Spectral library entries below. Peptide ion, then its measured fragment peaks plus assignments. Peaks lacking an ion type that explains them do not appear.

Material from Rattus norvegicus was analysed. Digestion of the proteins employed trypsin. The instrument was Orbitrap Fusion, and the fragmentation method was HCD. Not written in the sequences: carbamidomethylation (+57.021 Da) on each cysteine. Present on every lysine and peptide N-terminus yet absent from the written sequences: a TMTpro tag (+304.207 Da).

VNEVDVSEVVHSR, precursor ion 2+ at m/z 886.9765
175.119;999 <y_1>
305.215;802 <whole tag>
376.288;500 <a_1>
399.210;197 <y_3>
404.283;562 <b_1>
498.279;192 <y_4>
597.347;236 <y_5>
647.370;226 <b_3>
813.423;196 <y_7>
861.466;495 <b_5>
912.491;563 <y_8>
1369.673;186 <y_12>
1370.680;309 <y_12 isotope>
Confidence: 99%

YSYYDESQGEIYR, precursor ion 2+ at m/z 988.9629
136.076;154 <immonium Y>
158.092;99 <y_1-NH3>
175.119;512 <y_1>
216.097;66 <int(SQ)>
245.076;75 <int(DE)>
279.098;77 <int(YD)>
305.214;344 <whole tag>
321.156;250 <y_2-NH3>
338.181;140 <y_2>
440.282;316 <a_1>
451.266;283 <y_3>
468.277;454 <b_1>
555.309;231 <b_2>
637.330;158 <y_5>
700.362;61 <b_3-H2O>
718.373;220 <b_3>
852.420;521 <y_7>
881.438;146 <b_4>
963.451;189 <y_8-H2O>
979.957;93 <precursor-H2O++>
981.462;999 <y_8>
996.463;279 <b_5>
1096.487;180 <y_9>
1125.506;138 <b_6>
1212.538;96 <b_7>
1422.615;117 <y_11>
1509.649;287 <y_12>
Confidence: 99%

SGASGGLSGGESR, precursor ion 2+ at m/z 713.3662
158.092;209 <y_1-NH3>
175.119;535 <y_1>
245.124;239 <y_2-NH3>
262.151;999 <y_2>
305.214;168 <whole tag>
331.126;94 <int(SGGE)>
364.252;77 <a_1>
392.246;235 <b_1>
431.259;118 <b_2-H2O>
449.267;87 <b_2>
488.209;96 <y_5-NH3>
492.310;137 <a_3>
505.237;116 <y_5>
520.306;169 <b_3>
592.267;84 <y_6>
607.338;170 <b_4>
664.357;133 <b_5>
704.361;238 <precursor-H2O++>
721.380;353 <b_6>
806.469;94 <a_7>
819.394;156 <y_9>
834.464;278 <b_7>
906.426;129 <y_10>
921.495;103 <b_8>
977.464;90 <y_11>
1017.464;91 <y_12-NH3>
1034.484;263 <y_12>
1035.541;84 <b_10>
1164.581;174 <b_11>
Confidence: 99%